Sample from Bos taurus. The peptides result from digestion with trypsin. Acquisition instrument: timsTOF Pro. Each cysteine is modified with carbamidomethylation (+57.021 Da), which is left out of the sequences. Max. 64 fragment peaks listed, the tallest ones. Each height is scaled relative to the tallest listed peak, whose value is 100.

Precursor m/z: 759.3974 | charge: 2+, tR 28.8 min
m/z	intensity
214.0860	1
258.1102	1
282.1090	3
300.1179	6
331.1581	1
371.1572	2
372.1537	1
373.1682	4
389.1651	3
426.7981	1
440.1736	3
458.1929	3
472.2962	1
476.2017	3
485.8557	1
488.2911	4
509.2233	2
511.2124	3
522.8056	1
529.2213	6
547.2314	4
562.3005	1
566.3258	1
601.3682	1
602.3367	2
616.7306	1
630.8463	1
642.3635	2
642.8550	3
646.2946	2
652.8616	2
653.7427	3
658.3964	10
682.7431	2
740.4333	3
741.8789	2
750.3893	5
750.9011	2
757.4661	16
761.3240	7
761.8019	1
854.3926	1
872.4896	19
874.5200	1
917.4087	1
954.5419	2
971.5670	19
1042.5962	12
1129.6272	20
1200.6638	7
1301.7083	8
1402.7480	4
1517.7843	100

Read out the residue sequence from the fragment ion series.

The precursor m/z of 759.3974 at charge 2+ translates to a neutral mass of 1516.780 Da.

Beginning at water plus a proton (19.018), read the y ions from the C-terminus:
y 488.2911: +469.2733 = a gap (residues unknown)
y 601.3682: +113.0771 = L/I
y 658.3964: +57.0282 = G
y 757.4661: +99.0697 = V
y 872.4896: +115.0235 = D
y 971.5670: +99.0774 = V
y 1042.5962: +71.0292 = A
y 1129.6272: +87.0310 = S
y 1200.6638: +71.0366 = A
y 1301.7083: +101.0445 = T
y 1402.7480: +101.0397 = T
Final y -> MH+: 115.04 = D

Stepping through the b ions from the N-terminus, beginning from a proton (1.007):
b 389.1651: +388.1578 = a gap (residues unknown)
b 476.2017: +87.0366 = S
b 547.2314: +71.0297 = A
b 646.2946: +99.0632 = V
b 761.3240: +115.0294 = D
b 917.4087: +156.0847 = a gap, perhaps R, or G + V

So far the sequence reads DTTASAVDVGL<gap 469.2733>, with masses in place of the unread parts. L stands for leucine or isoleucine, which have the same mass.

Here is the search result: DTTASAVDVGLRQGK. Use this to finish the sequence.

469.2733 Da is RQGK, whose residues add up to 469.276.
Its calculated mass is 1516.785 Da, and the precursor gives 1516.780.

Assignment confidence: 0.99
Annotation: b3-H2O (300.1179), int TASA (331.1581), b4-H2O (371.1572), int SAVD (373.1682), b4 (389.1651), b5-H2O (458.1929), b5 (476.2017), y4 (488.2911), b6-H2O (529.2213), b6 (547.2314), y5 (601.3682), y13-H2O(2+) (642.3635), y13-NH3(2+) (642.8550), b7 (646.2946), y6 (658.3964), y7-NH3 (740.4333), precursor-H2O(2+) (750.3893), y7 (757.4661), b8 (761.3240), y8 (872.4896), b10 (917.4087), y9-NH3 (954.5419), y9 (971.5670), y10 (1042.5962), y11 (1129.6272), y12 (1200.6638), y13 (1301.7083), y14 (1402.7480), precursor (1517.7843)